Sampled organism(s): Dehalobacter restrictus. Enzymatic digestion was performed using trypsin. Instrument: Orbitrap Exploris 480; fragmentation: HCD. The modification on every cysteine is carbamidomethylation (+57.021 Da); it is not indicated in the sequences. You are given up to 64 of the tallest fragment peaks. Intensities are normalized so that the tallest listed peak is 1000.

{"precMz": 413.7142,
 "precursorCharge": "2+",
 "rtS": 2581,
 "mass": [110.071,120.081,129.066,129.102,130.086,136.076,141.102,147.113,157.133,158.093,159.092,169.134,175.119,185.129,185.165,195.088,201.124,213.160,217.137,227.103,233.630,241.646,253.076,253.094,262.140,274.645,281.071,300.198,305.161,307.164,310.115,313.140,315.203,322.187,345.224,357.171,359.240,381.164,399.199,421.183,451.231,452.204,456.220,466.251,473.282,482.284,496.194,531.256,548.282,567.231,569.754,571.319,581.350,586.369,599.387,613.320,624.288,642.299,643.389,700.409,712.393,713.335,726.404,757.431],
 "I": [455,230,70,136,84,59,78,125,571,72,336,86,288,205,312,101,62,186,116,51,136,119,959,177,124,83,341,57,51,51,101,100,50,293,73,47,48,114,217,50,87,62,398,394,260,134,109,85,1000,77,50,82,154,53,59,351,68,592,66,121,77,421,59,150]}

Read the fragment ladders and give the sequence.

In neutral form, the 2+ precursor at m/z 413.7142 has a mass of 825.414 Da.

y series, reading in from the C-terminus, initial value water plus a proton (19.018):
y1 147.113: +128.095 = K
y2 262.140: +115.027 = D
y3 399.199: +137.059 = H
y4 456.220: +57.021 = G
y5 642.299: +186.079 = W
y6 713.335: +71.036 = A
From the final y ion to the full peptide (MH+): 113.09 = L/I

The peptide in the match is LAWGHDK, at 825.413 Da by calculation. The steps do not tell L from I, so the letters chosen there are not shown by the ladders.

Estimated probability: 0.99
Marked peaks:
imm. H 110.07
y1-H2O 129.10
y1-NH3 130.09
y1 147.11
a2 157.13
imm. W 159.09
b2 185.13
y2 262.14
internal-GHD 310.12
y5-NH3 2+ 313.14
y6 2+ 357.17
internal-WGH 381.16
y3 399.20
internal-AWGH 452.20
y4 456.22
internal-WGHD 496.19
y5-H2O 624.29
y5 642.30
y6 713.34